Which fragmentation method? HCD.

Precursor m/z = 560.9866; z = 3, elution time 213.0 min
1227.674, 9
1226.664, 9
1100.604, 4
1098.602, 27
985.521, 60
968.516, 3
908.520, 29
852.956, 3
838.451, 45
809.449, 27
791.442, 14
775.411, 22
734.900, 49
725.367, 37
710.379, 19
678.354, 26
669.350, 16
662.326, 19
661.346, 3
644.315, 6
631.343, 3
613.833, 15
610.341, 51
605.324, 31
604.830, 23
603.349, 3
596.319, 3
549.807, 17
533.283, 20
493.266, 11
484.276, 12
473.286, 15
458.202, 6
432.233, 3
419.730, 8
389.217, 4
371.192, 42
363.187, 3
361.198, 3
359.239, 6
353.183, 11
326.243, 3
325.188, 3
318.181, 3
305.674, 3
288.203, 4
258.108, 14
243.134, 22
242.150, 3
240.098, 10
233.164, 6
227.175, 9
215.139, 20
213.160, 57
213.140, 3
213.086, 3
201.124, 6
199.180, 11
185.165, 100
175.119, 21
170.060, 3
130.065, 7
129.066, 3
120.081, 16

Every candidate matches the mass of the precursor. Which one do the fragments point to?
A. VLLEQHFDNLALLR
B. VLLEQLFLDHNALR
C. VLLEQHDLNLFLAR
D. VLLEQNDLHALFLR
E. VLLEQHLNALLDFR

Pick B, VLLEQLFLDHNALR.

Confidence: secure
Interpreted peaks: imm F at 120.081, y1 at 175.119, a2 at 185.165, int LL-CO at 199.180, b2 at 213.160, int LE-CO at 215.139, int LL at 227.175, int EQ-H2O at 240.098, int QL at 242.150, int LE at 243.134, int EQ at 258.108, y2 at 288.203, y5(2+) at 305.674, b3 at 326.243, int LEQ-H2O at 353.183, y3 at 359.239, y6(2+) at 363.187, int LEQ at 371.192, int QLF at 389.217, y7(2+) at 419.730, y4 at 473.286, int LLEQ at 484.276, y8(2+) at 493.266, y9(2+) at 549.807, b10-NH3(2+) at 596.319, b10(2+) at 604.830, y10-NH3(2+) at 605.324, y5 at 610.341, y10(2+) at 613.833, y11-H2O(2+) at 669.350, y11(2+) at 678.354, y6 at 725.367, y12(2+) at 734.900, y13(2+) at 791.442, y7 at 838.451, y8 at 985.521, y9 at 1098.602, y10 at 1226.664, y10+i at 1227.674